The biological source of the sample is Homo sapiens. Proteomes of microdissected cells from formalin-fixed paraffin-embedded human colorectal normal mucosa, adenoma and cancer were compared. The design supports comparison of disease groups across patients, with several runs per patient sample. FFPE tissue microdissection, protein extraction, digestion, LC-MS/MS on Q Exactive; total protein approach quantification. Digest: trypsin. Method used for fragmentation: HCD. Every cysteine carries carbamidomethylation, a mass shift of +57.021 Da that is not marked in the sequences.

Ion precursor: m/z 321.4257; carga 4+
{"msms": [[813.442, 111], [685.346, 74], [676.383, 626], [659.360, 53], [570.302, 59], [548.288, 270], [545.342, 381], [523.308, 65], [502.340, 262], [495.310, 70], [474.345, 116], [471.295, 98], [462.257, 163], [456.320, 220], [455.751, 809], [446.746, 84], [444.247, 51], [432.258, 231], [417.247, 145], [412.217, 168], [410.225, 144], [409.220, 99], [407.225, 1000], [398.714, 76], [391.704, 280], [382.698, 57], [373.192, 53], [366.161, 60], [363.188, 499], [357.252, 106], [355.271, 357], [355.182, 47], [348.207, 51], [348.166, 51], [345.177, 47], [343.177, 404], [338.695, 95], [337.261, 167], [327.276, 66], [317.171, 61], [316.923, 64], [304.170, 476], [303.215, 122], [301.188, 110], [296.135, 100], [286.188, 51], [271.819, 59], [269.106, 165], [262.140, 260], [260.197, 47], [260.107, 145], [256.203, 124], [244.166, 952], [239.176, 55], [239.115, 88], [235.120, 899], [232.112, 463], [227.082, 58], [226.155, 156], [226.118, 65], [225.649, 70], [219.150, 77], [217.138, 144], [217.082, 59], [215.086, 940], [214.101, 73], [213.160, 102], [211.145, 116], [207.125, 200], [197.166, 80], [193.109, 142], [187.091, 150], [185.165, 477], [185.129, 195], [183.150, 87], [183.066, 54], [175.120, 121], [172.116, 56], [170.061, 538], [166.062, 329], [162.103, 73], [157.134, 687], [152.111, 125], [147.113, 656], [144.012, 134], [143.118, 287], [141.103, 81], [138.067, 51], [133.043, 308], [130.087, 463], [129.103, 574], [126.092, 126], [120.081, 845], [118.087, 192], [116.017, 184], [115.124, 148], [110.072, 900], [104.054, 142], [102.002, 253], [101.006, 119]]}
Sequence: CVLPHMIERK (confidence 0.99)
Calculated mass: 1281.6686 Da; Precursor error: +4.0 ppm; Matched intensity: 37%; Protein match: Dehydrogenase/reductase SDR family member 7 (DHRS7, Q9Y394); Residues: 172-181
Assignments:
y1: 147.11
y2: 303.22
y2(2+): 152.11
y3: 432.26
y4: 545.34
y5: 676.38
y5(2+): 338.70
y6: 813.44
y6(2+): 407.23
y6(3+): 271.82
y7(2+): 455.75
y7(3+): 304.17
b2: 260.11
b3: 373.19
y1-H2O: 129.10
y1-NH3: 130.09
y2-NH3: 286.19
y5-NH3: 659.36
y6-NH3(2+): 398.71
y7-H2O(2+): 446.75
b3-H2O: 355.18
a1: 133.04
a2: 232.11
p-H2O(4+): 316.92
p-NH3(4+): 317.17
int LPH: 348.21
int PHM: 366.16
imm. M: 104.05
imm. H: 110.07